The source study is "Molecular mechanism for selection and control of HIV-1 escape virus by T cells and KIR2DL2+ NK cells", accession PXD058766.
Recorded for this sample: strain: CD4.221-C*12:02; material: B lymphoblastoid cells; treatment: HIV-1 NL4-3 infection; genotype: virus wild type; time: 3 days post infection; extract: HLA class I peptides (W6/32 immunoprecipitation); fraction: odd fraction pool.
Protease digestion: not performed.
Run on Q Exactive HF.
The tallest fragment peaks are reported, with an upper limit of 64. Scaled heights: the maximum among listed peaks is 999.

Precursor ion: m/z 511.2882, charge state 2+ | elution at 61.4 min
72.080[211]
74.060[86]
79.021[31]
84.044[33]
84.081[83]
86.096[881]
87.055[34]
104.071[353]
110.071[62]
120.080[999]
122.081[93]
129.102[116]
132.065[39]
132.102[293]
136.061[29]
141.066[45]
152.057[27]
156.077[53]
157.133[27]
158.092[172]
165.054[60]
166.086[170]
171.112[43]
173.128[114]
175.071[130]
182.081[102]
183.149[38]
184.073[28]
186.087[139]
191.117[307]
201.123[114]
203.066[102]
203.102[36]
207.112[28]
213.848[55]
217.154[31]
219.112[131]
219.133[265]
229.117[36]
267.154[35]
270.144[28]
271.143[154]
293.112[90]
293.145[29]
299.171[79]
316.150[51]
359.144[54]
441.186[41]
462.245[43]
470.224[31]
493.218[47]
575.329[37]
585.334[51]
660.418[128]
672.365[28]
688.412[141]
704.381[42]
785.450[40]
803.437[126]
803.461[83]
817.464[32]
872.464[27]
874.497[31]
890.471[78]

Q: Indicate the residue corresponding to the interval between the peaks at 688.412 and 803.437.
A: Here the gap is 115.025, a match for aspartate (D) with its residue mass of 115.027.

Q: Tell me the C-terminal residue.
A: That is leucine or isoleucine (L/I).

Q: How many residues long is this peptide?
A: A total of 9 residues.

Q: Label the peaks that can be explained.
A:
immonium L/I	86.096
immonium F	120.080
y1	132.102
int DS-CO	175.071
a2	191.117
y2-H2O	201.123
int DS	203.066
b2	219.112
y2	219.133
int ID	229.117
y3-H2O	316.150
b4	462.245
b5	575.329
a6	660.418
b6	688.412
y7-H2O	785.450
b7	803.437
y7	803.461
b8-H2O	872.464
y8	874.497
b8	890.471

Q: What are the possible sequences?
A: FASRIIDSL
Match probability: 0.99
Close rivals: none in contention

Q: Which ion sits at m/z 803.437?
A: The peak at m/z 803.437 is b7: the first 7 residues (FASRIID), charge 1+.